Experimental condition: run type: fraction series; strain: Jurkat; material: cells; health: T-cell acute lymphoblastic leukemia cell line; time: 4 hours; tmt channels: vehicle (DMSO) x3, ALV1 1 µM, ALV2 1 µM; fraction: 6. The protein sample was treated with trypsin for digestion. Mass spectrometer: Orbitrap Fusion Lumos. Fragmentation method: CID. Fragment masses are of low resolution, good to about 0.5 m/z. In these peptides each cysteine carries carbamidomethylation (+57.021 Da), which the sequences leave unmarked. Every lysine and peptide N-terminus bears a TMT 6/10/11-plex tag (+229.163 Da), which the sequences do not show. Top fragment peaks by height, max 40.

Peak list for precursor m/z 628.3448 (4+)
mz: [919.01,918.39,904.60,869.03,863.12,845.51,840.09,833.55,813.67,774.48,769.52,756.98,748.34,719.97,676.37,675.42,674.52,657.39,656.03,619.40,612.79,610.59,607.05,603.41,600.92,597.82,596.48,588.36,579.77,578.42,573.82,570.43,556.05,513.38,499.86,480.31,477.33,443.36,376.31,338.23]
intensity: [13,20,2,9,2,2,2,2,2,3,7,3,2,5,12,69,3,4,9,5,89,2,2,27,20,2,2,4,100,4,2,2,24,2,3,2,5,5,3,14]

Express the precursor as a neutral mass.
M = (m/z − 1.00728) × 4 = 2509.350 Da.

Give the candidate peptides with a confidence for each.
- GQWFHISDTHVQAVPTTK 99%

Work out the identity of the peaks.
{"376.31": "y1", "477.33": "y2", "578.42": "y3", "675.42": "y4", "338.23": "y4²⁺", "774.48": "y5", "845.51": "y6", "656.03": "y10²⁺", "756.98": "y12²⁺", "813.67": "y13²⁺", "443.36": "b5²⁺", "499.86": "b6²⁺", "600.92": "b8²⁺", "719.97": "b10²⁺", "769.52": "b11²⁺", "833.55": "b12²⁺", "556.05": "b12³⁺", "869.03": "b13²⁺", "579.77": "b13³⁺", "918.39": "b14²⁺", "612.79": "b14³⁺", "657.39": "y4-H2O", "676.37": "y4 isotope"}

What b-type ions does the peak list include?
b5, b6, b8, b10, b11, b12, b13 and b14.

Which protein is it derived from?
Ubiquitin carboxyl-terminal hydrolase 16 (USP16, Q9Y5T5), residues 791 to 808.

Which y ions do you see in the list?
y1, y2, y3, y4, y5, y6, y10, y12 and y13.